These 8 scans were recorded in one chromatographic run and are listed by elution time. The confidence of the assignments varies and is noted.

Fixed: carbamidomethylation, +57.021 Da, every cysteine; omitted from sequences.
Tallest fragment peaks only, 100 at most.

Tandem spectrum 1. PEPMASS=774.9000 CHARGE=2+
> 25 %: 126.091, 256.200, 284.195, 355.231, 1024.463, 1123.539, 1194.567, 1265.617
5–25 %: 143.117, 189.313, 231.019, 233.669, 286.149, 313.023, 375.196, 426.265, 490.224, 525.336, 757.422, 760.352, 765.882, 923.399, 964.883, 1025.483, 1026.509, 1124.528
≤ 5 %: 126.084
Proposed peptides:
1) [Acetyl]-KLAAVTYNGVDNNK (confident, 98%)
Formula: C67H109N19O23 | Precursor mass error: -5.8 ppm | Bonds covered: 7 of 13 | From protein: Septin-7 (SEPTIN7, Q16181) | Protein's organism: Homo sapiens | Order not fixed by the main ion series: K1-L2, T6-Y7, N8-V10, N12-K14
Labelled peaks:
  143.117 a1
  256.200 a2
  284.195 b2
  355.231 b3
  375.196 y3
  426.265 b4
  490.224 y4
  525.336 b5
  760.352 y7
  1024.463 y9
  1123.539 y10
  1194.567 y11

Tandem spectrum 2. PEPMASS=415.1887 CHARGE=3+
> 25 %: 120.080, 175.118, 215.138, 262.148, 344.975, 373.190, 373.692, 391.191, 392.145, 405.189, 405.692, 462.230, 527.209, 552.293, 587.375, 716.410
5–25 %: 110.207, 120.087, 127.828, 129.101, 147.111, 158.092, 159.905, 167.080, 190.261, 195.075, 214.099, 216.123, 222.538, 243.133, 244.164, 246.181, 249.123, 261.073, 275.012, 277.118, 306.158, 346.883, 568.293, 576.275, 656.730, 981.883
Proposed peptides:
1) FEDYLNAESR (confident, 99%)
Formula: C54H78N14O20 | Precursor mass error: -5.9 ppm | Bonds covered: 7 of 9 | From protein: Septin-7 (SEPTIN7, Q16181) | Protein's organism: Homo sapiens | Order not fixed by the main ion series: F1-E2, Y4-L5
Labelled peaks:
  120.080 imm. F
  158.092 y1-NH3
  175.118 y1
  249.123 a2
  262.148 y2
  277.118 b2
  391.191 y3
  392.145 b3
  462.230 y4
  576.275 y5

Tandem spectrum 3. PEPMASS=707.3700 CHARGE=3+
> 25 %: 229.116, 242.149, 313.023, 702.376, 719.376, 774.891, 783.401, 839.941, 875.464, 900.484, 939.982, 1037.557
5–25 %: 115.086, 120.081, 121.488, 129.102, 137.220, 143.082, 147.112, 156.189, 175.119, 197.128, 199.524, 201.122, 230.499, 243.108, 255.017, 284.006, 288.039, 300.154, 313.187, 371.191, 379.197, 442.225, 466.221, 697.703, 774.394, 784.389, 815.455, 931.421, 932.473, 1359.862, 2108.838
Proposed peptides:
1) AAVEALQSQ[Deamidated]ALHATSQQPLR (fairly confident, 85%)
Formula: C90H150N28O31 | Precursor mass error: -6.6 ppm | Bonds covered: 9 of 19 | From protein: Septin-8 (SEPTIN8, Q92599) | Protein's organism: Homo sapiens | Order not fixed by the main ion series: S8-L11, A13-L19
Labelled peaks:
  115.086 a2
  143.082 b2
  175.119 y1
  201.122 int(VE-CO)
  229.116 int(VE)
  242.149 b3
  300.154 int(AVE)
  313.187 int(ALQ)
  371.191 b4
  442.225 b5
  719.376 y13^2
  774.394 y14-H2O^2
  774.891 y14-NH3^2
  783.401 y14^2
  839.941 y15^2
  875.464 y16^2
  900.484 y8
  939.982 y17^2
  1037.557 y9

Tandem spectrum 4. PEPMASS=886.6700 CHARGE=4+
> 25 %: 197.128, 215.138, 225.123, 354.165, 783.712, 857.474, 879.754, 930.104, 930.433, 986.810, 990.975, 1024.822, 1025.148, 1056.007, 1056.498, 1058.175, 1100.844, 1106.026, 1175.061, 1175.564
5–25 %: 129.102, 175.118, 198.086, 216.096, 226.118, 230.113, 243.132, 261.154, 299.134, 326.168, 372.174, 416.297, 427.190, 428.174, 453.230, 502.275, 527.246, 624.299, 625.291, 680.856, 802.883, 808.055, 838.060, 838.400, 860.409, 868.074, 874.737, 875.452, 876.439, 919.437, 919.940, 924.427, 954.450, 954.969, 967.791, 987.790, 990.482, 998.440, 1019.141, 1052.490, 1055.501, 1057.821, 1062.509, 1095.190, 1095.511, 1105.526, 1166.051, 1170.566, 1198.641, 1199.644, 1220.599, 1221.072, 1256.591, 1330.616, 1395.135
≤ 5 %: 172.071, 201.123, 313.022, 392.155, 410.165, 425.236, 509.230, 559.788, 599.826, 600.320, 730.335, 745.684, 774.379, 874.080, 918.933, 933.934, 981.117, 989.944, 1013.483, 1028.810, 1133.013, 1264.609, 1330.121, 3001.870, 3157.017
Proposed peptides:
1) ELEVNGIEFYPQ[Deamidated]KEFDEDLEDKTENDKIR (tentative, 50%)
2) ELEVNGIEFYPQKEFDEDLEDKTENDKIR at M+1 (tentative, 40%)
3) ELEVN[Deamidated]GIEFYPQKEFDEDLEDKTENDKIR (doubtful, 10%)
From protein: Neuronal-specific septin-3 (SEPTIN3, Q9UH03) | Protein's organism: Homo sapiens
Labelled peaks, assuming the first:
  175.118 y1
  215.138 a2
  225.123 b2-H2O
  243.132 b2
  354.165 b3-H2O
  372.174 b3
  416.297 y3
  453.230 b4-H2O
  502.275 y8^2
  559.788 y9^2
  624.299 b6-H2O
  625.291 b6-NH3
  680.856 y11^2
  802.883 y13^2
  838.400 y20^3
  860.409 y14^2
  875.452 y7
  930.433 y22^3
  933.934 y15^2
  989.944 y16-NH3^2
  1013.483 b9-H2O
  1025.148 y25^3
  1058.175 y26^3
  1062.509 y17^2
  1175.564 y19^2
  1330.616 y21^2
  1395.135 y22^2

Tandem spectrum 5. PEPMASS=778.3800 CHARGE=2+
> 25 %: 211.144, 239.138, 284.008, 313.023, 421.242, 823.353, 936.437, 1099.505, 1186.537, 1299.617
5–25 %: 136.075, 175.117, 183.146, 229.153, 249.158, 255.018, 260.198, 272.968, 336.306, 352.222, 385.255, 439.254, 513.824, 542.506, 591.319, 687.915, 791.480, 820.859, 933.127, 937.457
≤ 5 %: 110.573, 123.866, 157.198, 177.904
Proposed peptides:
1) [Acetyl]-TIISYIDEQFER (confident, 99%)
Formula: C70H106N16O24 | Precursor mass error: -7.2 ppm | Bonds covered: 6 of 11 | From protein: Septin-2 (SEPTIN2, Q15019) | Protein's organism: Homo sapiens | Order not fixed by the main ion series: T1-I2, D7-E11
Labelled peaks:
  136.075 imm. Y
  175.117 y1
  229.153 a2
  239.138 b2-H2O
  352.222 b3-H2O
  439.254 b4-H2O
  823.353 y6
  936.437 y7
  1099.505 y8
  1186.537 y9
  1299.617 y10

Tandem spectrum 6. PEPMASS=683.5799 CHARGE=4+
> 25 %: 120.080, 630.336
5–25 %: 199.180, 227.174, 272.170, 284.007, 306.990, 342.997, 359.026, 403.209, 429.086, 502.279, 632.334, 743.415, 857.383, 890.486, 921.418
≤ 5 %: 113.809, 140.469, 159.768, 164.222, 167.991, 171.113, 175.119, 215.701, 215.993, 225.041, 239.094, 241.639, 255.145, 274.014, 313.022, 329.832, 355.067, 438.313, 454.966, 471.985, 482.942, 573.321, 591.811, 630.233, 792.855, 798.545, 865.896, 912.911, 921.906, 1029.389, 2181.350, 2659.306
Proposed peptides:
1) LLESLQEN[Deamidated]HFQEDEQFLGAVMPR (tentative, 40%)
2) LLESLQ[Deamidated]ENHFQEDEQFLGAVMPR (doubtful, 30%)
3) LLESLQENHFQ[Deamidated]EDEQFLGAVMPR (doubtful, 25%)
From protein: Selenide, water dikinase 1 (SEPHS1, P49903) | Protein's organism: Homo sapiens
Labelled peaks, assuming the first:
  120.080 imm. F
  171.113 int(LG)
  175.119 y1
  199.180 a2
  227.174 b2
  255.145 y2-NH3
  272.170 y2
  403.209 y3
  502.279 y4
  573.321 y5
  630.336 y6
  743.415 y7
  792.855 b13^2
  857.383 b14^2
  890.486 y8
  912.911 b15-NH3^2
  921.418 b15^2

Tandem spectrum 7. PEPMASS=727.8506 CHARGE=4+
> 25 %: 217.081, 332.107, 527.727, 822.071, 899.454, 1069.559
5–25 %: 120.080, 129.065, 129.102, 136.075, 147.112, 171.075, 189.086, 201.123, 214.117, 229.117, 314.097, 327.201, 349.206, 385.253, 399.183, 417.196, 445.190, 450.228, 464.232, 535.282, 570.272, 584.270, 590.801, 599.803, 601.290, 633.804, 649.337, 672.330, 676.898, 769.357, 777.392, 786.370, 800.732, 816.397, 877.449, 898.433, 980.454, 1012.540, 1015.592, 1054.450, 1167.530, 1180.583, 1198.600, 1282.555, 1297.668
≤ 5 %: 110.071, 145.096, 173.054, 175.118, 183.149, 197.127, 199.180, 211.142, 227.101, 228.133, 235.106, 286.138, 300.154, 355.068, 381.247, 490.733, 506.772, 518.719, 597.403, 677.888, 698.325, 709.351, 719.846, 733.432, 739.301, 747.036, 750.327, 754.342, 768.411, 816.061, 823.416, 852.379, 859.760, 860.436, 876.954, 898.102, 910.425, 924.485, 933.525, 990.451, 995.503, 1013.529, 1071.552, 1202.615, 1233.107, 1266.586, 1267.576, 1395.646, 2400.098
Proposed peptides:
1) TDDIPELHM[Oxidation]DLSDIVEGILNAHDTTK (confident, 99%)
Formula: C123H198N32O47S | Precursor mass error: -2.6 ppm | Bonds covered: 14 of 25 | From protein: Ubiquitin carboxyl-terminal hydrolase 32 (USP32, Q8NFA0) | Protein's organism: Homo sapiens | Order not fixed by the main ion series: T1-D2, P5-I14
Labelled peaks:
  110.071 imm. H
  129.102 y1-H2O
  147.112 y1
  183.149 int(IP-CO)
  189.086 a2
  201.123 int(LS)
  211.142 int(IP)
  217.081 b2
  227.101 int(PE)
  228.133 int(LN)
  229.117 int(DI)
  286.138 int(VEG)
  300.154 int(EGI)
  314.097 b3-H2O
  332.107 b3
  349.206 y3
  417.196 a4
  445.190 b4
  450.228 y8^2
  464.232 y4
  506.772 y9^2
  535.282 y10^2
  584.270 y5-NH3
  590.801 y11-H2O^2
  599.803 y11^2
  601.290 y5
  649.337 y12^2
  672.330 y6
  739.301 int(PELHM[Oxidation]D)
  786.370 y7
  822.071 y22^3
  859.760 y23^3
  898.102 y24^3
  898.433 y24^3 iso1
  899.454 y8
  995.503 y9-NH3
  1012.540 y9
  1069.559 y10
  1180.583 y11-H2O
  1198.600 y11
  1297.668 y12
  1395.646 y25-NH3^2

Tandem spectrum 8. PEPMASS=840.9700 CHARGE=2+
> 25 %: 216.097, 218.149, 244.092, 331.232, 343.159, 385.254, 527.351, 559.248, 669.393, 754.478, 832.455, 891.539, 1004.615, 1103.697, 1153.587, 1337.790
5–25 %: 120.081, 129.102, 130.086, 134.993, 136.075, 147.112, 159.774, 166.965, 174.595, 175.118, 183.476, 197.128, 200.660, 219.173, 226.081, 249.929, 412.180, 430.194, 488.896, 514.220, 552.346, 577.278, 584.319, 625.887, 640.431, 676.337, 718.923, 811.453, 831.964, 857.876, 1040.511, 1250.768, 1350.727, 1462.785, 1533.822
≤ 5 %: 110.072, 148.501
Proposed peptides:
1) NEVSFVIHNLPVLAK at M+1 (fairly confident, 90%)
Formula: C78H126N20O21 | Bonds covered: 12 of 14 | From protein: Selenide, water dikinase 1 (SEPHS1, P49903) | Protein's organism: Homo sapiens | Order not fixed by the main ion series: N1-E2, P11-V12
Labelled peaks:
  110.072 imm. H
  120.081 imm. F
  129.102 y1-H2O
  130.086 y1-NH3
  147.112 y1
  197.128 int(PV)
  216.097 a2
  218.149 y2
  226.081 b2-H2O
  244.092 b2
  331.232 y3
  343.159 b3
  412.180 b4-H2O
  430.194 b4
  527.351 y5
  552.346 y10^2
  559.248 b5-H2O
  625.887 y11^2
  640.431 y6
  669.393 y12^2
  676.337 b6
  718.923 y13^2
  754.478 y7
  831.964 parent-NH3^2
  891.539 y8
  1004.615 y9
  1040.511 b9
  1103.697 y10
  1153.587 b10
  1250.768 y11
  1337.790 y12
  1462.785 b13
  1533.822 b14

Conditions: The biological source of the sample is Homo sapiens. Protein digestion was performed with trypsin. Fragmentation = HCD.